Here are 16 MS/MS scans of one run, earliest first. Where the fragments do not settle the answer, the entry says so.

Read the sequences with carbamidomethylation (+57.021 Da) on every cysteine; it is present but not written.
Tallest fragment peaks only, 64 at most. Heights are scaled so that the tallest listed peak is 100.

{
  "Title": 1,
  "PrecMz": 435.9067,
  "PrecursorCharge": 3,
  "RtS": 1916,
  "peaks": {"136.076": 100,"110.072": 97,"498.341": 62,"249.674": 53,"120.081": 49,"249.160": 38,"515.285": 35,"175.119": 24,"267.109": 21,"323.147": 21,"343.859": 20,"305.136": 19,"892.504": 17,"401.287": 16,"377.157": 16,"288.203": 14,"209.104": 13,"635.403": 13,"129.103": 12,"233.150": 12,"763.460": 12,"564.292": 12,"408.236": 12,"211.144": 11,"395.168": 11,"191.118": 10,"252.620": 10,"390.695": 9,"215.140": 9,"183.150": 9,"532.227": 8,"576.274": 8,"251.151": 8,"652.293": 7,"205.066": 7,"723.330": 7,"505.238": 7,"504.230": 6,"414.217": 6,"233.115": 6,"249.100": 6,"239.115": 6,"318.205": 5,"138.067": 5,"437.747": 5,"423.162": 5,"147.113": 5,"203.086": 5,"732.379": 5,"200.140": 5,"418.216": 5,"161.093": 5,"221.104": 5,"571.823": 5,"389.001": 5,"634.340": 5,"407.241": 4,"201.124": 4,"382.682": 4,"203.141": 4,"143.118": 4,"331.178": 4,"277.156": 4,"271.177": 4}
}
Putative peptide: YLHEQHPLLR
P(correct): 0.99
Close rivals: none
Backbone bonds with an ion: 9 of 9; Termini: one end was not made by the enzyme; Residues the ladder does not order: none
Fragment annotation: {"136.076": "imm Y", "110.072": "imm H", "498.341": "y4", "249.674": "y4++", "249.160": "a2", "515.285": "y8++", "175.119": "y1", "267.109": "int(HE)", "343.859": "y8+++", "892.504": "y7", "401.287": "y3", "377.157": "int(HEQ-H2O)", "288.203": "y2", "635.403": "y5", "763.460": "y6", "211.144": "int(PL)", "395.168": "int(HEQ)", "183.150": "int(PL-CO)", "532.227": "int(HEQH)", "251.151": "int(LH)", "414.217": "b3", "249.100": "int(HE-H2O)", "239.115": "int(HE-CO)", "318.205": "y5++", "437.747": "y7-H2O++", "571.823": "y9++", "277.156": "b2", "271.177": "y2-NH3"}

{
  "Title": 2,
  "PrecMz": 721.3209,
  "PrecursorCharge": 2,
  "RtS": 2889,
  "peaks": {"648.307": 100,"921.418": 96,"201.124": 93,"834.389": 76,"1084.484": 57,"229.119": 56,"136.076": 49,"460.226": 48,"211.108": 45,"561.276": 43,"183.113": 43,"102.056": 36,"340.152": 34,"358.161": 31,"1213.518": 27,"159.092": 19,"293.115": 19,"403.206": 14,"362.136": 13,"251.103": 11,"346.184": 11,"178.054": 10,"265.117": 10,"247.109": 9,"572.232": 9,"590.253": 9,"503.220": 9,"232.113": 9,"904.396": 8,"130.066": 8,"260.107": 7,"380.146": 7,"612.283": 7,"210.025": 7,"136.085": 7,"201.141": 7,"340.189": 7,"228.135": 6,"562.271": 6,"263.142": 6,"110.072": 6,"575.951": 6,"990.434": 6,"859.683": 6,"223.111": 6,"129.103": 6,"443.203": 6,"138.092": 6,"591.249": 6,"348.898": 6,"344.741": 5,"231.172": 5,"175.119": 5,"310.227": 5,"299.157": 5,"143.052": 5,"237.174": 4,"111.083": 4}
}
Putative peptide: EVEYSWSTGGGGGR
P(correct): 0.99
Close rivals: none
Backbone bonds with an ion: 10 of 13; Termini: one end was not made by the enzyme; Residues the ladder does not order: E1-V2
Fragment annotation: {"648.307": "y8", "921.418": "y10", "201.124": "a2", "834.389": "y9", "1084.484": "y11", "229.119": "b2", "136.076": "imm Y", "460.226": "y6", "211.108": "b2-H2O", "561.276": "y7", "102.056": "a1", "340.152": "b3-H2O", "358.161": "b3", "1213.518": "y12", "159.092": "imm W", "293.115": "int(EY)", "403.206": "y5", "362.136": "int(EYS-H2O)", "251.103": "int(YS)", "346.184": "y4", "265.117": "int(EY-CO)", "904.396": "y10-NH3", "380.146": "int(EYS)", "443.203": "y6-NH3", "175.119": "y1"}

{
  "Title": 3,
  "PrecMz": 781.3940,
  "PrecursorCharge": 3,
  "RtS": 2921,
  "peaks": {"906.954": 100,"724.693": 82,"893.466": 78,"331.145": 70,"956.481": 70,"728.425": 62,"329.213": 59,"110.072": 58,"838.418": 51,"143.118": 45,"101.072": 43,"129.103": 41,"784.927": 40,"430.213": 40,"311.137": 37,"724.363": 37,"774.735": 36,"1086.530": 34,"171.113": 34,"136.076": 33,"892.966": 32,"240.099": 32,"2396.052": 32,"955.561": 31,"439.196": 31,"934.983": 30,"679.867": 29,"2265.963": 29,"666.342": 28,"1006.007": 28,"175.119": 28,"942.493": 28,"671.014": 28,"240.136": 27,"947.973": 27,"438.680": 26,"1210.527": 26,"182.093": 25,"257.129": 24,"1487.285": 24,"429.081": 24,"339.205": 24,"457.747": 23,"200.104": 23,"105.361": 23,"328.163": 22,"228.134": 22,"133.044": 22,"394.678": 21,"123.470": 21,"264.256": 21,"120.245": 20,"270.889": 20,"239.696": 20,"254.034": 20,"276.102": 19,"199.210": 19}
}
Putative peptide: AVCVVHNETSTGVTNDIGGVRR with an M+1 precursor
P(correct): 0.90
Close rivals: none
Backbone bonds with an ion: 7 of 21; Residues the ladder does not order: A1-V2, N7-D16, I17-R21
Fragment annotation: {"906.954": "y17++", "724.693": "y20+++ 13C", "331.145": "b3", "956.481": "y18++", "329.213": "y6++", "110.072": "imm H", "838.418": "y16++", "143.118": "a2", "430.213": "b4", "724.363": "y20+++", "171.113": "b2", "666.342": "b6", "1006.007": "y19++", "175.119": "y1", "671.014": "y19+++", "947.973": "y18-NH3++", "228.134": "int(IGG)", "133.044": "imm C(cam)"}

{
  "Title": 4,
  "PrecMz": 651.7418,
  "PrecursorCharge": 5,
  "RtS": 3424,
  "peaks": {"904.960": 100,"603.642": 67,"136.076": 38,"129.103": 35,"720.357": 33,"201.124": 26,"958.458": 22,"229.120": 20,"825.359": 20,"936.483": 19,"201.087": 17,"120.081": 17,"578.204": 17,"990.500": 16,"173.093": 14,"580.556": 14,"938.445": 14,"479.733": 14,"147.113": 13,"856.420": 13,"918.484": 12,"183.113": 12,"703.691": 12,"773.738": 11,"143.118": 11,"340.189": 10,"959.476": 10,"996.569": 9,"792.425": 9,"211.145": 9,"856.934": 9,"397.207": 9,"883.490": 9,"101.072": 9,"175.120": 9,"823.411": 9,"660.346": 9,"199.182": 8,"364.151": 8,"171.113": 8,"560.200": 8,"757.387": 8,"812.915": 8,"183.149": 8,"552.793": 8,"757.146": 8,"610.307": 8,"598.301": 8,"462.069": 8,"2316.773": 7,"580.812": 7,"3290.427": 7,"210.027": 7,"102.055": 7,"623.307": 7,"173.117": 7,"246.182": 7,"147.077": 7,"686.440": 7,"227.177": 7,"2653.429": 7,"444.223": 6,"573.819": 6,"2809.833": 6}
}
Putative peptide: LDGGPRPVGSPLEGIPSGKPPRKDGGEEMPAR with an M+1 precursor
P(correct): 0.90
Close rivals: none
Backbone bonds with an ion: 9 of 31; Residues the ladder does not order: L1-D2, G3-S10, P11-L12, G14-I15, P16-S17, G18-K19, R22-A31
Fragment annotation: {"904.960": "y17++", "603.642": "y17+++", "720.357": "y13++", "201.124": "a2", "229.120": "b2", "936.483": "b10", "918.484": "b10-H2O", "340.189": "int(PLE)", "397.207": "int(PLEG)", "175.120": "y1", "660.346": "y19+++", "812.915": "y15++", "102.055": "imm E", "623.307": "y11++", "573.819": "b12++"}

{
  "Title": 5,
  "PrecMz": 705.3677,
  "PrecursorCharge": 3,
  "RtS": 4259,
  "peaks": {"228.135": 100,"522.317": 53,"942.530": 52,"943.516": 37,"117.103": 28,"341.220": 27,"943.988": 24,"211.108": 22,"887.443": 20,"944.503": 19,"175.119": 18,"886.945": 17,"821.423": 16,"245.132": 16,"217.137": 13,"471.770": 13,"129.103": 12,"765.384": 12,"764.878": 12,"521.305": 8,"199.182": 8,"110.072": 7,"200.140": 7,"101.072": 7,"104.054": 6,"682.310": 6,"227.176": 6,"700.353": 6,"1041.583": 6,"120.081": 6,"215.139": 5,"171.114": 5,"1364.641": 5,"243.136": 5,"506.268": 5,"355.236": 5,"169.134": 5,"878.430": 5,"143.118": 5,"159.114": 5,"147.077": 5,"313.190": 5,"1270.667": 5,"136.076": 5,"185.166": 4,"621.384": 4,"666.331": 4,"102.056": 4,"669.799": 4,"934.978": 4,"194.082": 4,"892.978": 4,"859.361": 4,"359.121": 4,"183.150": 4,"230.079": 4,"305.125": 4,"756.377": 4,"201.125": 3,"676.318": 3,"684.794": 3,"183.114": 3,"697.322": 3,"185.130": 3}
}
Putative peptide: VQIMIEENDVPSHVPLHR with an M+1 precursor
P(correct): 0.99
Close rivals: none
Backbone bonds with an ion: 11 of 17; Residues the ladder does not order: V1-Q2, N8-D9, P11-H13, P15-H17
Fragment annotation: {"228.135": "b2", "522.317": "y4", "942.530": "y8", "341.220": "b3", "211.108": "b2-NH3", "887.443": "y15++ 13C", "175.119": "y1", "886.945": "y15++", "821.423": "y14++", "245.132": "int(IM)", "217.137": "int(IM-CO)", "471.770": "y8++", "765.384": "y13++ 13C", "764.878": "y13++", "521.305": "y9++", "110.072": "imm H", "200.140": "a2", "101.072": "imm Q", "104.054": "imm M", "700.353": "y12++", "215.139": "int(IE-CO)", "243.136": "int(IE)", "878.430": "y15-NH3++", "1270.667": "y11", "621.384": "y5", "102.056": "imm E", "934.978": "y16-NH3++", "359.121": "int(END)", "230.079": "int(ND)"}

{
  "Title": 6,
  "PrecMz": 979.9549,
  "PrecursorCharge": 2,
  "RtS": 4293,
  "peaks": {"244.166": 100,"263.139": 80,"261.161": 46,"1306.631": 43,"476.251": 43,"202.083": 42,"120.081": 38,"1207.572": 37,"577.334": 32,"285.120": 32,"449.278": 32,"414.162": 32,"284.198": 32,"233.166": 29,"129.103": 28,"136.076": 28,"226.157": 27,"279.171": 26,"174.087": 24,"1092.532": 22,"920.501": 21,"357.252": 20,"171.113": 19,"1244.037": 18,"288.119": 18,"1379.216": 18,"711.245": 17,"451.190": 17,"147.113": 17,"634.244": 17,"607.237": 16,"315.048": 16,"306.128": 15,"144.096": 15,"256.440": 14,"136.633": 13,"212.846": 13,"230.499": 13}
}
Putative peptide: NSTEGYVDGDTEIGYIPK with an M+1 precursor
P(correct): 0.90
Close rivals: none
Backbone bonds with an ion: 8 of 17; Residues the ladder does not order: N1-S2, T3-Y6, D8-D10, T11-I13, G14-Y15
Fragment annotation: {"244.166": "y2", "263.139": "int(YV)", "1306.631": "y12", "202.083": "b2", "1207.572": "y11", "577.334": "y5", "285.120": "b3-H2O", "414.162": "b4-H2O", "129.103": "y1-H2O", "136.076": "imm Y", "226.157": "y2-H2O", "174.087": "a2", "920.501": "y8", "357.252": "y3", "171.113": "int(IG)", "288.119": "int(TEG)", "147.113": "y1", "634.244": "b6-H2O"}

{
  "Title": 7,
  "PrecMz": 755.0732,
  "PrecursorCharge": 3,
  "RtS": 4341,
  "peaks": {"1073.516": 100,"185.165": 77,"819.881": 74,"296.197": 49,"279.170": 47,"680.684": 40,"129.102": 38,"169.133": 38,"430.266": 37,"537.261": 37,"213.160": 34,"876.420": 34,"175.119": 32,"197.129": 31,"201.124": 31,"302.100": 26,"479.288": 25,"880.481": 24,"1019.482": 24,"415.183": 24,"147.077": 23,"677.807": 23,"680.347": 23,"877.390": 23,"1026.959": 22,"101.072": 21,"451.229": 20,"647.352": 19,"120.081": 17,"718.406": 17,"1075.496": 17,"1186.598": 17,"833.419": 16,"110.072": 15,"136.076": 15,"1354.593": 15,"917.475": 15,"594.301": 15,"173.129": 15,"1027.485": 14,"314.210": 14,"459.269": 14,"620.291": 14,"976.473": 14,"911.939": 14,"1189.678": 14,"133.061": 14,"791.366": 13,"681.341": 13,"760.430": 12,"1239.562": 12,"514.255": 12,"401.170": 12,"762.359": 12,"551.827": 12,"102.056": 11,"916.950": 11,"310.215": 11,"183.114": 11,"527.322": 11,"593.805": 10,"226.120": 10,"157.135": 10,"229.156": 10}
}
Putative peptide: KTSLPPQQPVLPVDEESLER with an M+1 precursor
P(correct): 0.90
Close rivals: none
Backbone bonds with an ion: 9 of 19; Residues the ladder does not order: K1-L4, P6-Q8, P9-V10, E15-E19
Fragment annotation: {"1073.516": "y9", "430.266": "b4", "537.261": "y9++", "175.119": "y1", "880.481": "b8", "877.390": "y7", "101.072": "imm Q", "451.229": "int(PPQQ)", "647.352": "int(PPQQPV)", "1186.598": "y10", "976.473": "y8", "1189.678": "b11", "762.359": "y6", "102.056": "imm E", "310.215": "int(PVL)", "527.322": "b5", "593.805": "y10++"}

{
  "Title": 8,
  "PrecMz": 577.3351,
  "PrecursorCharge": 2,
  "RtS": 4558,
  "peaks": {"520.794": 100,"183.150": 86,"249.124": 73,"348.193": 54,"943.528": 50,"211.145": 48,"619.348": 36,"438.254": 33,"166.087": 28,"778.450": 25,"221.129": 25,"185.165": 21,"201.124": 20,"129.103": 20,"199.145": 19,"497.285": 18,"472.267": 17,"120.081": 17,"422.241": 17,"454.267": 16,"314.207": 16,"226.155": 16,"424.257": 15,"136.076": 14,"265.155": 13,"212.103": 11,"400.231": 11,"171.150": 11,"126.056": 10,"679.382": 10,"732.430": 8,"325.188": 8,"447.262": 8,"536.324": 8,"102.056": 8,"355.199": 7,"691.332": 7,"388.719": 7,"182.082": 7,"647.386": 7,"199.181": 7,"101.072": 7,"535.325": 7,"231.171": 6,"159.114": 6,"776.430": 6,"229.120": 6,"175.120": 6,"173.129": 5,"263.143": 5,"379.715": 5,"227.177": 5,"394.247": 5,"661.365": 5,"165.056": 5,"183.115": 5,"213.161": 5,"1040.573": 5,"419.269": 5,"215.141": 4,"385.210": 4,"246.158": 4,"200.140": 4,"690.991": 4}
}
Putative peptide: LPPNLPKEVF
P(correct): 0.99
Close rivals: none
Backbone bonds with an ion: 6 of 9; Termini: one end was not made by the enzyme; Residues the ladder does not order: P3-N4, P6-E8
Fragment annotation: {"520.794": "y9++", "183.150": "a2", "943.528": "y8", "211.145": "b2", "619.348": "y5", "166.087": "y1", "201.124": "int(EV-CO)", "472.267": "y8++", "120.081": "imm F", "422.241": "b4", "454.267": "int(PKEV)", "226.155": "int(PK)", "265.155": "y2", "212.103": "int(PN)", "679.382": "int(PNLPKE)", "732.430": "y6", "325.188": "int(PNL)", "102.056": "imm E", "355.199": "int(PKE)", "647.386": "int(PPNLPK)", "535.325": "b5", "229.120": "int(EV)", "394.247": "a4", "1040.573": "y9"}

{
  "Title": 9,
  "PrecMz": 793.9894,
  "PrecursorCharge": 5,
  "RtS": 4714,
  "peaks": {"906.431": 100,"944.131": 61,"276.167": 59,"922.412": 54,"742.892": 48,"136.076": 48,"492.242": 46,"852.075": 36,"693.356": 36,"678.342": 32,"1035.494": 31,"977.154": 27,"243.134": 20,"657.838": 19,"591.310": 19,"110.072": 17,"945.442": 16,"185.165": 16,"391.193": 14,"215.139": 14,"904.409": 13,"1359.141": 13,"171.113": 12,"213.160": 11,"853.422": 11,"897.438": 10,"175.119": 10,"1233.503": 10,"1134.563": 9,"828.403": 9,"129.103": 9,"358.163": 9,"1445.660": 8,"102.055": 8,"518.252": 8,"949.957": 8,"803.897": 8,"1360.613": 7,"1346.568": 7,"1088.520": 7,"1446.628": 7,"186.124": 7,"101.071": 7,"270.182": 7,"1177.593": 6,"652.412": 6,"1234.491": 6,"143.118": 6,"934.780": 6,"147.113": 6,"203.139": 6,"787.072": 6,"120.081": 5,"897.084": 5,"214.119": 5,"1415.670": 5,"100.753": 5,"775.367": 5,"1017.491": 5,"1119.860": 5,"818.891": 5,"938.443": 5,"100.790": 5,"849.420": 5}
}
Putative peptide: VAVAEKESTYVHAVPDSDSREPDAYIVLEDSVTDTR with an M+2 precursor
P(correct): 0.99
Close rivals: none
Backbone bonds with an ion: 18 of 35; Residues the ladder does not order: V1-A2, A4-H12, P15-D18, S19-D23, E29-D30
Fragment annotation: {"906.431": "b25+++", "944.131": "b26+++", "276.167": "y2", "922.412": "y8", "742.892": "b14++", "136.076": "imm Y", "492.242": "y4", "852.075": "b24+++", "693.356": "b13++", "678.342": "y6", "1035.494": "y9", "977.154": "b27+++", "243.134": "int(LE)", "657.838": "b12++", "591.310": "y5", "110.072": "imm H", "185.165": "int(IV-CO)", "391.193": "y3", "215.139": "int(LE-CO)", "904.409": "y8-H2O", "1359.141": "b25++", "171.113": "b2", "213.160": "int(IV)", "175.119": "y1", "1134.563": "y10", "828.403": "b23+++", "358.163": "int(LED)", "102.055": "imm E", "518.252": "y9++", "949.957": "b18++", "270.182": "b3", "143.118": "a2", "1415.670": "b26++", "1017.491": "y9-H2O"}

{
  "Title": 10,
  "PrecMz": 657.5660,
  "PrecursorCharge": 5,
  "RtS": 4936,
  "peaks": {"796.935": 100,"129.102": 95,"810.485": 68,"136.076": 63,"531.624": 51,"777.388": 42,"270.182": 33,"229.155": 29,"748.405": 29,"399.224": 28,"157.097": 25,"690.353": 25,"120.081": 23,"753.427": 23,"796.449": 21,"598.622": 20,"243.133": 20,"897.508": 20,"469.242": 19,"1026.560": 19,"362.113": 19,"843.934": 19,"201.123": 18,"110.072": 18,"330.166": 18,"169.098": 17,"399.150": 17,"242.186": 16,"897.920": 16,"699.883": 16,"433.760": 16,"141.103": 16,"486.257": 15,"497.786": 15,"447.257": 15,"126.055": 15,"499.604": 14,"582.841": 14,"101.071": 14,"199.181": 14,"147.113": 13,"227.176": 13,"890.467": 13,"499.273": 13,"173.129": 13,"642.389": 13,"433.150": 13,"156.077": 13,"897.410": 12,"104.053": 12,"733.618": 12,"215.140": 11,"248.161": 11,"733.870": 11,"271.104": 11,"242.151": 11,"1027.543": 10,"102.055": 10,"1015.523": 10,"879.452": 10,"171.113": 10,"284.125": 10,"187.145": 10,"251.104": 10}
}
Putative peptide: SELRPAVLQLGLEQGVPPPSAKPEADELITK with an M+1 precursor
P(correct): 0.90
Close rivals: none
Backbone bonds with an ion: 12 of 30; Residues the ladder does not order: S1-L3, R4-V7, L10-G11, L12-G15, P19-K22, P23-I29
Fragment annotation: {"796.935": "y15++", "129.102": "y1-H2O", "531.624": "y15+++", "229.155": "y4-NH3++", "748.405": "y14++", "753.427": "b7", "796.449": "b15++", "469.242": "b4-NH3", "1026.560": "b20-NH3++", "330.166": "b3", "699.883": "y13++", "433.760": "b8++", "497.786": "b9++", "499.604": "y14+++ 13C", "582.841": "b11++", "101.071": "imm Q", "147.113": "y1", "499.273": "y14+++", "248.161": "y2", "102.055": "imm E", "1015.523": "y9"}

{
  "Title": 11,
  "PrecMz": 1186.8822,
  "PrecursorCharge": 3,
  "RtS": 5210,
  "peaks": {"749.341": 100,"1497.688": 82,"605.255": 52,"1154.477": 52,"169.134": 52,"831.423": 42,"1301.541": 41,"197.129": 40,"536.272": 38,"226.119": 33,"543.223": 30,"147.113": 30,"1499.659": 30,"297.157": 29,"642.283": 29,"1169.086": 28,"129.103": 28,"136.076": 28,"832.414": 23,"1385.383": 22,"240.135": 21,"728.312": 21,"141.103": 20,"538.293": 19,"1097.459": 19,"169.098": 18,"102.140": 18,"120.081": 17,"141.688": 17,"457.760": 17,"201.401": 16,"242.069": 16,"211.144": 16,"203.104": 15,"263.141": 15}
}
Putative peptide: ILKEESMPQAMDVDETELPVFGGEEEDDLYK with an M+2 precursor
P(correct): 0.60
Close rivals: none
Fragment annotation: {"749.341": "y13++", "1497.688": "y13", "1154.477": "y10", "169.134": "b3-H2O++", "831.423": "b7", "1301.541": "y11", "197.129": "int(PV)", "226.119": "int(PQ)", "543.223": "int(PQAMD)", "147.113": "y1", "297.157": "int(PQA)", "642.283": "y11-H2O++", "129.103": "y1-H2O", "136.076": "imm Y", "538.293": "y4", "1097.459": "y9", "120.081": "imm F", "211.144": "int(LP)"}

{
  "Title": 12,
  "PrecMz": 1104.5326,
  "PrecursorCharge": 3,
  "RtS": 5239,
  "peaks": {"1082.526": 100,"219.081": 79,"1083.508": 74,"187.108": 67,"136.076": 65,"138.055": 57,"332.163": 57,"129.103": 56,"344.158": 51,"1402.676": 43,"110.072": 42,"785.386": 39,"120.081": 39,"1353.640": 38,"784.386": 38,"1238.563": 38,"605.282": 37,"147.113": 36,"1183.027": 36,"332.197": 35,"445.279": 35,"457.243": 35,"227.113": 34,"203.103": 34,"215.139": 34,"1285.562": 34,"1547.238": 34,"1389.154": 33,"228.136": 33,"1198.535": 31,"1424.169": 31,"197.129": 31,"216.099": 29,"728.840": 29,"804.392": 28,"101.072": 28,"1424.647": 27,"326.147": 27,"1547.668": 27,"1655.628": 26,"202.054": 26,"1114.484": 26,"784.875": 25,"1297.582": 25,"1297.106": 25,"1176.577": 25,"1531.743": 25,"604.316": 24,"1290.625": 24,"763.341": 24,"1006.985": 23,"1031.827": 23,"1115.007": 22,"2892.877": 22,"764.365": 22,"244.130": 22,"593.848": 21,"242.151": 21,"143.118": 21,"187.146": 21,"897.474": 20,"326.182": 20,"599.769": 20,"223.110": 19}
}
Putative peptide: AM[Oxidation]LMAALVQHGCEVVDLGISHDEENELGQK with an M+2 precursor
P(correct): 0.65
Close rivals: AM[Oxidation]LMAALVQ[Deamidated]HGCEVVDLGISHDEENELGQK with an M+1 precursor (prob. 0.25)
Fragment annotation for the first candidate: {"1082.526": "precursor-CH4SO+++", "219.081": "b2", "332.163": "b3", "129.103": "y1-H2O", "110.072": "imm H", "1238.563": "b23-NH3++", "605.282": "b6", "147.113": "y1", "1183.027": "y21++", "332.197": "y3", "445.279": "y4", "1285.562": "y11", "1198.535": "y10", "1424.169": "y26++", "101.072": "imm Q", "1424.647": "b26-NH3++", "784.875": "y14++", "764.365": "b14++", "599.769": "y10++"}

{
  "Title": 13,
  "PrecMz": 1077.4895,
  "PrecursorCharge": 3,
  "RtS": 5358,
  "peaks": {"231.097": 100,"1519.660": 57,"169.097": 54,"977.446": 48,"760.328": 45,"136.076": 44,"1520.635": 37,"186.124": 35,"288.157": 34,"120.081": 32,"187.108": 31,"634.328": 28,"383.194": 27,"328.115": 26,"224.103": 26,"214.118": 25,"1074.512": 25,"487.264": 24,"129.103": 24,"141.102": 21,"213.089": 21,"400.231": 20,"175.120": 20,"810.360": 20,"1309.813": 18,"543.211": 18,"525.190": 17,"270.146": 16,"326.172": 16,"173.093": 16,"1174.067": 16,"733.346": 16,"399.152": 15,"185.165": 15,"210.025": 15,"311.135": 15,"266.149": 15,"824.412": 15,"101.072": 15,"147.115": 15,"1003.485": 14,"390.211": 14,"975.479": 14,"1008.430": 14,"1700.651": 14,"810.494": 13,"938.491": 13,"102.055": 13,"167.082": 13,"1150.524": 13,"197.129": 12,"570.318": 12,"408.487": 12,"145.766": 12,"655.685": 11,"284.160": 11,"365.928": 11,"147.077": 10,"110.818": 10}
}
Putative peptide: NVGGSFMNFASASGPSVVPDDAGSPMDFSPQR with an M+2 precursor
P(correct): 0.60
Close rivals: none
Fragment annotation: {"1519.660": "y14", "977.446": "y8", "760.328": "y14++", "186.124": "a2", "120.081": "imm F", "634.328": "y5", "328.115": "int(PDD)", "214.118": "b2", "487.264": "y4", "400.231": "y3", "175.120": "y1", "399.152": "int(PDDA)", "311.135": "b4-NH3", "266.149": "int(PSV-H2O)", "101.072": "imm Q", "1008.430": "b10-NH3", "284.160": "int(PSV)"}

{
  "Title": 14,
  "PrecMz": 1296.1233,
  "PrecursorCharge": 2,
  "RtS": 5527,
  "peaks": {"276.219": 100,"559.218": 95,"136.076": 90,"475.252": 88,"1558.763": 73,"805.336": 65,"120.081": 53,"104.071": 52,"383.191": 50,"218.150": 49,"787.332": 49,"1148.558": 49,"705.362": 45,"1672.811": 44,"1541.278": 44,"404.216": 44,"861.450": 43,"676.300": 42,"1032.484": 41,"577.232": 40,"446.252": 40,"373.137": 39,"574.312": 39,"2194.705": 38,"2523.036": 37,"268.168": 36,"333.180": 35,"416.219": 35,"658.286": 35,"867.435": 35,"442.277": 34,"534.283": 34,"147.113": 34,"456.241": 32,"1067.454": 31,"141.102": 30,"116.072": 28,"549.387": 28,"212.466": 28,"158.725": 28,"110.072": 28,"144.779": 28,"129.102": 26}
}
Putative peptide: SDCTLVEINPLAETADGVMVAADAK with an M+1 precursor
P(correct): 0.99
Close rivals: none
Backbone bonds with an ion: 14 of 24; Residues the ladder does not order: S1-L5, P10-E13, T14-D16, G17-V18
Fragment annotation: {"559.218": "b5-H2O", "475.252": "y5", "1558.763": "y16", "805.336": "b7", "218.150": "y2", "787.332": "b7-H2O", "1148.558": "y12", "705.362": "y7", "1672.811": "y17", "404.216": "y4", "861.450": "y9", "676.300": "b6", "1032.484": "b9", "577.232": "b5", "574.312": "y6", "333.180": "y3", "658.286": "b6-H2O", "147.113": "y1", "129.102": "y1-H2O"}

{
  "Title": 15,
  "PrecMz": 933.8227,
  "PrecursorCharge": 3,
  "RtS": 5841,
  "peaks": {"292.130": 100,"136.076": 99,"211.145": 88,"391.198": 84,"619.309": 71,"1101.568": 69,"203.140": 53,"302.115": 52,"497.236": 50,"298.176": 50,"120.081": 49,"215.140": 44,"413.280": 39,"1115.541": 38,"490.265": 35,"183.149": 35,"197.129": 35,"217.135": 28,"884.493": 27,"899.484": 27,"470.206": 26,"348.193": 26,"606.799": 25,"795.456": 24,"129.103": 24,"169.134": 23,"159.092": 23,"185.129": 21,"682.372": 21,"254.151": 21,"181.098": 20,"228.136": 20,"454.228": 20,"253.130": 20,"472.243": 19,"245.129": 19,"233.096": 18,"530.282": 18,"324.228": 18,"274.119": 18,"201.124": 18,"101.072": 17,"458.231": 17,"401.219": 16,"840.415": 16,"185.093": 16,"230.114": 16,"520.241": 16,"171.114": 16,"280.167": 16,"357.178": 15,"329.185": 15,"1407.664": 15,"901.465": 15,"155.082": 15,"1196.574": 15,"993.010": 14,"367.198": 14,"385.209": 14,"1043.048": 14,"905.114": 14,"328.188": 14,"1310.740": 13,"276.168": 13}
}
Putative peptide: YQVVEPLNGDPFVGGLETPVTSSPLIA
P(correct): 0.90
Close rivals: none
Backbone bonds with an ion: 7 of 26; Termini: one end was not made by the enzyme; Residues the ladder does not order: Y1-Q2, P6-D10, P11-S23, P24-L25, I26-A27
Fragment annotation: {"292.130": "b2", "136.076": "imm Y", "391.198": "b3", "619.309": "b5", "203.140": "y2", "497.236": "int(PLNGD)", "298.176": "int(TPV)", "120.081": "imm F", "413.280": "y4", "1115.541": "b10", "490.265": "b4", "185.129": "y2-H2O", "228.136": "int(GGL)", "454.228": "int(EPLN)", "472.243": "int(PVTSS)", "324.228": "int(PLI)", "274.119": "b2-H2O", "101.072": "imm Q", "401.219": "int(PFVG)", "280.167": "int(TPV-H2O)", "357.178": "int(GGLE)", "385.209": "int(PVTS)", "328.188": "int(VVE)"}

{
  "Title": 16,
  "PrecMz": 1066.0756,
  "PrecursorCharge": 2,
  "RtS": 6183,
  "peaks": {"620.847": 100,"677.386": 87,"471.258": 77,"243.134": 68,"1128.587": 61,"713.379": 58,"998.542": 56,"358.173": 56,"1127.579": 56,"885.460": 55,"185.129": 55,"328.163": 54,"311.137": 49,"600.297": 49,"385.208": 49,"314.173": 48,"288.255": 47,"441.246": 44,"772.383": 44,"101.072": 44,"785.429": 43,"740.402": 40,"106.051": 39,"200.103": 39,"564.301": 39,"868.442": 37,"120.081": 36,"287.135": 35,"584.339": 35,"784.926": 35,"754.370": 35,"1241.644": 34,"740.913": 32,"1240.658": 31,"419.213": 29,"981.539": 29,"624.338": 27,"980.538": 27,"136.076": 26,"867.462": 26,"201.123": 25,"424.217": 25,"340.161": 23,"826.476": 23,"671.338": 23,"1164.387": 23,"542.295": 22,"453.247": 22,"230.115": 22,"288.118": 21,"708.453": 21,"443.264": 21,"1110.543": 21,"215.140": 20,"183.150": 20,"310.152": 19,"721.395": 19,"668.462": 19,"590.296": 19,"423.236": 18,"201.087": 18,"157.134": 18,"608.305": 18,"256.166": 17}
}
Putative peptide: QAQITTELIEIISGAAALEAS with an M+2 precursor
P(correct): 0.99
Close rivals: none
Backbone bonds with an ion: 11 of 20; Residues the ladder does not order: Q1-A2, T6-E7, I12-A17, L18-A20
Fragment annotation: {"1128.587": "b10 13C", "998.542": "b9", "1127.579": "b10", "885.460": "b8", "328.163": "b3", "311.137": "b3-NH3", "385.208": "int(AALE)", "314.173": "int(ALE)", "441.246": "b4", "772.383": "b7", "101.072": "a1", "106.051": "y1", "200.103": "b2", "868.442": "b8-NH3", "287.135": "int(SGAA)", "754.370": "b7-H2O", "1240.658": "b11", "419.213": "y4", "981.539": "b9-NH3", "980.538": "b9-H2O", "867.462": "b8-H2O", "424.217": "b4-NH3", "671.338": "y8-H2O", "542.295": "b5", "288.118": "y3-H2O", "310.152": "b3-H2O", "423.236": "b4-H2O", "256.166": "int(AAL)"}

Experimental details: Sample from Marchantia polymorpha. Streptavidin or Myc-Trap pulldown, on-bead trypsin digestion, stage-tip desalting; nanoLC C18 (EASY-nLC) coupled to Q Exactive (Plus), DDA Top10/Top15 HCD. Digested with trypsin. Data were collected with HCD fragmentation on Q Exactive.